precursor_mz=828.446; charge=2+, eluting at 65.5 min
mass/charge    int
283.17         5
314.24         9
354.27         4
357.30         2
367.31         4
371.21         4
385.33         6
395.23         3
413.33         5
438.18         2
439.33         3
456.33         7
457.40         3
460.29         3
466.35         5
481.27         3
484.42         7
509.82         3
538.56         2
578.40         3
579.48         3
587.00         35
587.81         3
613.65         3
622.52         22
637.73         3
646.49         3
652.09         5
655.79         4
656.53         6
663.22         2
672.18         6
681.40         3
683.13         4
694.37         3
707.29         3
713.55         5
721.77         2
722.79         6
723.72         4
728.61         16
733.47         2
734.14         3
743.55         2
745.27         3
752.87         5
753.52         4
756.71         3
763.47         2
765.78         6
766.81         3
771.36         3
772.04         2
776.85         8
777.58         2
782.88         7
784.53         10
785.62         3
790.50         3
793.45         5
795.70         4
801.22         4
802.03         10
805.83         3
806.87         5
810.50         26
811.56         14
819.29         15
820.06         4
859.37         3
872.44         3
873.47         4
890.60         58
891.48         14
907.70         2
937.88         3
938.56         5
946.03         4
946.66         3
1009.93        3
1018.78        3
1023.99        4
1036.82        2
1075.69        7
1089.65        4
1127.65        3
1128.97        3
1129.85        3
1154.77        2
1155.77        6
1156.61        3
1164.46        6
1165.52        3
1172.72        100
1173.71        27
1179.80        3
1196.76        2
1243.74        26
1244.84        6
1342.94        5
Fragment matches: 314.24 (b3+); 413.33 (b4+); 460.29 (y4+); 466.35 (b5-H2O+); 484.42 (b5+); 587.00 (y11++); 622.52 (y12++); 646.49 (y6+); 728.61 (y14++); 793.45 (y7+); 819.29 (parent-H2O++); 873.47 (y8-NH3+); 890.60 (y8+); 891.48 (y8+ isotope); 1075.69 (y10+); 1154.77 (y11-H2O+); 1172.72 (y11+); 1173.71 (y11+ isotope); 1179.80 (b12-NH3+); 1196.76 (b12+); 1243.74 (y12+); 1244.84 (y12+ isotope)
First choice: SILVAPGKPFGENGNR
Chance of being right: 0.99
Competing matches: n/a
Mods: none | Calculated monoisotopic mass: 1654.8791 Da | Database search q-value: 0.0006 | Species: Staphylococcus aureus | Precursor neutral mass: 1654.877 Da | Order not shown by the fragments: S1-I2, G7-K8, G11-E12, N13-R16

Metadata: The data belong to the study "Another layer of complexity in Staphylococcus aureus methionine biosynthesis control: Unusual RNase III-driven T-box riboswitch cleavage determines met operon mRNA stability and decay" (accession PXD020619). Species: Staphylococcus aureus subsp. aureus str. Newman. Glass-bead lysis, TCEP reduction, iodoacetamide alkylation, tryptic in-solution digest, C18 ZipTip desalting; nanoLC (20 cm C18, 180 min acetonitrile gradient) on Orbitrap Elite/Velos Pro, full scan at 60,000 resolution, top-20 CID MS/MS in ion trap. Proteolysis was carried out with trypsin. The experiment used CID for fragmentation. Fragment tolerance: 0.5 m/z.